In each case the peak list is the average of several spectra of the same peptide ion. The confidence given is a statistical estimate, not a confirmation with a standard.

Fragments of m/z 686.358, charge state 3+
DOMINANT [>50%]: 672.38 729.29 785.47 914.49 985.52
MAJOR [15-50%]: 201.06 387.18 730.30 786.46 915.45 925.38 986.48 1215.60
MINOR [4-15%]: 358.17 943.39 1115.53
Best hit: NPSADMLLTEAELDLGLVR, 0.99
Calculated mass: 2056.0511 Da
Explained intensity: 94%
Backbone bonds with an ion: 8 of 18
Protein match: Fructokinase-2 (FRK2, Q6XZ78)
Position in protein: 123-141
Species: Zea mays
Order taken from the database: N1-L7, D14-G16, L17-R19
Peak labels:
* 387.18 = y3
* 672.38 = y6
* 729.29 = b7
* 730.30 = b7 iso1
* 785.47 = y7
* 786.46 = y7 iso1
* 914.49 = y8
* 915.45 = y8 iso1
* 925.38 = b9-H2O
* 943.39 = b9
* 985.52 = y9
* 986.48 = y9 iso1
* 1115.53 = a11
* 1215.60 = y11

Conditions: The sample originates from Zea mays. These are HCD spectra. Fragment masses are of low resolution, good to about 0.5 m/z.